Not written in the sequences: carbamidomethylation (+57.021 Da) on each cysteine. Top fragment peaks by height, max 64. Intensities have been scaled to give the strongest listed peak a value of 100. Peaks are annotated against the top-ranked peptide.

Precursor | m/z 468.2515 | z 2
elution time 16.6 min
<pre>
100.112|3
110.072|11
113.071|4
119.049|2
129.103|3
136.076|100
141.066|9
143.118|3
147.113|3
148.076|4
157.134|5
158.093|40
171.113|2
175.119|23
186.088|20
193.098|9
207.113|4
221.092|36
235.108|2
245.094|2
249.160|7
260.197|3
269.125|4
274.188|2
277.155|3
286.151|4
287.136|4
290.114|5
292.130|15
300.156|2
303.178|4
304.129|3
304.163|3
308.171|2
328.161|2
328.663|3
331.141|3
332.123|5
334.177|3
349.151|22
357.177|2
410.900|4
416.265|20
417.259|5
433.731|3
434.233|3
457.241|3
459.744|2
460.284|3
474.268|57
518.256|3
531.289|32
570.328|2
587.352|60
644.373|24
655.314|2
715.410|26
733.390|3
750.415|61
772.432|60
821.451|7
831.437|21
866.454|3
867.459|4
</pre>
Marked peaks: [(175.119, "y1 +R"), (303.178, "y2 +Q"), (416.265, "y3 +I"), (531.289, "y4 +D"), (644.373, "y5 +L"), (715.410, "y6 +A"), (772.432, "y7 +G"), (221.092, "b2 +YG"), (292.130, "b3 +A"), (158.093, "y1-NH3"), (286.151, "y2-NH3"), (193.098, "a2"), (300.156, "int(ALD)"), (357.177, "int(DIQ)"), (136.076, "imm. Y")]
Top candidate: YGALDIQR
Assignment confidence: 99%
Modified residues: none; Precursor error: +1.3 ppm; Intensity explained: 50%; Cleavages seen: 7 of 7; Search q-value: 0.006; Source protein: histidine kinase (VC_0622, Q9KUA1); Protein positions: 574-581; Taxon: Vibrio cholerae; Measured neutral mass: 934.488 Da; Stretches of unproven order: none
Probable co-eluting peptide: NAYLGIER (2+, m/z 468.25): b2 186.088, y2 304.163, b3 349.151, y4 474.268, y5 587.352, y6 750.415, y7 821.451

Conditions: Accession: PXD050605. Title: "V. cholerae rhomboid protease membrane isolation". In terms of species, the sample is from Vibrio cholerae O1 biovar El Tor str. N16961. Recorded for this sample: strain: N16961; material: membrane fraction; fraction: gel band 10. Peptides were generated by digestion with trypsin. Acquisition was done on Orbitrap Fusion Lumos.